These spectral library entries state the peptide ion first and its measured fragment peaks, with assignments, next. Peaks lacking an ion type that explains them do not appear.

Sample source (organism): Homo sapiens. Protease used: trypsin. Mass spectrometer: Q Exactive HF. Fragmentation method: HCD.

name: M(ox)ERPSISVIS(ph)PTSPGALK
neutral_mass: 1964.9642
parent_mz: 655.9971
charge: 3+
mz: [1098.558, 1050.524, 1029.539, 1001.544, 965.544, 952.549, 937.438, 919.429, 916.456, 888.461, 852.456, 839.463, 817.388, 799.378, 770.441, 730.356, 702.363, 673.389, 623.671, 623.337, 617.271, 572.340, 526.311, 525.765, 485.308, 476.777, 449.727, 420.235, 409.197, 400.192, 385.724, 281.090, 260.197, 201.123, 183.113, 173.128, 147.113, 130.086, 129.103]
abundance: [15, 5, 14, 7, 5, 27, 12, 6, 85, 26, 9, 18, 47, 29, 33, 21, 7, 19, 100, 76, 6, 14, 14, 6, 31, 70, 7, 53, 7, 22, 23, 6, 17, 37, 10, 13, 22, 13, 18]
assignment: ["b10-H3PO4", "y10", "b9", "a9", "b9-CH4SO", "y10-H3PO4", "y9", "y9-H2O", "b8", "a8", "b8-CH4SO", "y9-H3PO4", "b7", "b7-H2O", "y8", "b6", "a6", "y7", "precursor-H3PO4+++ iso1", "precursor-H3PO4+++", "b5", "y6", "y11-H3PO4++", "y10++", "y5", "y10-H3PO4++", "b8-H2O++", "y9-H3PO4++", "b7++", "b7-H2O++", "y8++", "int IS(ph)", "y2", "int SI", "int SI-H2O", "int SI-CO", "y1", "y1-NH3", "y1-H2O"]
Assignment confidence: confident